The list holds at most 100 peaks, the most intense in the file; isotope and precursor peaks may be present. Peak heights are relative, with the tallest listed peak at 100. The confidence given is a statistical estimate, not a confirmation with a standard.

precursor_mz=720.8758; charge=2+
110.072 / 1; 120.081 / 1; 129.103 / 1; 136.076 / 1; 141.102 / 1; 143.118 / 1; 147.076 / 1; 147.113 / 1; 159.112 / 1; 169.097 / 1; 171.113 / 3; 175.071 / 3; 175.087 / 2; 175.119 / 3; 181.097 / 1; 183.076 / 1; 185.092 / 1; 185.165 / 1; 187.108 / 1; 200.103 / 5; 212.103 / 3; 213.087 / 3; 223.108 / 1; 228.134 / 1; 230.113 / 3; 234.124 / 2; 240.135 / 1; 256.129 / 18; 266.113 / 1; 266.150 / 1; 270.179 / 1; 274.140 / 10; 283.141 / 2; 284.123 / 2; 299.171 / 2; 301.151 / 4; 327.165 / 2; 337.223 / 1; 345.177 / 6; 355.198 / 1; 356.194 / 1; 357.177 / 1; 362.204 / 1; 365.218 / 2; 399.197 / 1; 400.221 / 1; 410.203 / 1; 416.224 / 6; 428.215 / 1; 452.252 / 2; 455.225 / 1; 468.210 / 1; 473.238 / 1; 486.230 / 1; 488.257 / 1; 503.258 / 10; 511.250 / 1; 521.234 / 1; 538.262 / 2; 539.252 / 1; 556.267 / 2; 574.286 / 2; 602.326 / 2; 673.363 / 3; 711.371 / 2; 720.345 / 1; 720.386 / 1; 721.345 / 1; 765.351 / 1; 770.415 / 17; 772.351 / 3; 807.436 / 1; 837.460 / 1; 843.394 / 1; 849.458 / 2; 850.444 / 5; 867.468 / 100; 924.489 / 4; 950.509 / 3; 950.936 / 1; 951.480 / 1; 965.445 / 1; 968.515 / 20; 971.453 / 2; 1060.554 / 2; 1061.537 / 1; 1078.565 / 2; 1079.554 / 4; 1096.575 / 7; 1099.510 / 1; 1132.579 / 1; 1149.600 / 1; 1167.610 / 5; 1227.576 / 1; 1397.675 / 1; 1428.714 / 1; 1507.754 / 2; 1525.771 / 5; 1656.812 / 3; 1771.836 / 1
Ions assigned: 141.102 internal PA-CO, 143.118 internal VA-CO, 147.076 a2+, 159.112 internal SV-CO, 169.097 internal PA, 171.113 internal VA, 175.071 b2+, 175.119 y1+, 185.092 internal SP, 187.108 internal SV, 200.103 internal AQ, 212.103 internal QT-H2O, 230.113 internal QT, 256.129 b3-H2O+, 266.150 internal PPA, 274.140 b3+, 283.141 internal AQT-H2O, 299.171 internal VAQ, 301.151 internal AQT, 327.165 b4-H2O+, 345.177 b4+, 355.198 internal PAVS, 365.218 internal PPAV, 399.197 y4-NH3+, 400.221 internal VAQT, 416.224 y4+, 452.252 internal PPAVS, 455.225 b5-H2O+, 473.238 b5+, 486.230 y5-NH3+, 503.258 y5+, 556.267 b6-H2O+, 574.286 b6+, 602.326 y6+, 673.363 y7+, 770.415 y8+, 849.458 y9-H2O+, 850.444 y9-NH3+, 867.468 y9+, 950.509 y10-H2O+, 968.515 y10+, 1078.565 y11-H2O+, 1079.554 y11-NH3+, 1096.575 y11+, 1149.600 y12-H2O+, 1167.610 y12+
Top candidate: SSVAQTPPAVSPSGR
Chance of being right: 99%
Elemental formula: C60H101N19O22
Error: +0.1 ppm
Bonds covered: 11 of 14
Precursor neutral mass: 1439.737 Da
Stretches of unproven order: P12-G14

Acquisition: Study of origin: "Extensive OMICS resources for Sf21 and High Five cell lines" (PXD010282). The study's record names Spodoptera frugiperda and Trichoplusia ni. Experimental condition: strain: Sf21; material: cells; extract: tryptic peptides, high pH reversed-phase prefractionated; method: MaxQuant Andromeda peak list, HCD FTMS. Proteolysis: trypsin. Note that fragments of known charge are reported as if singly charged.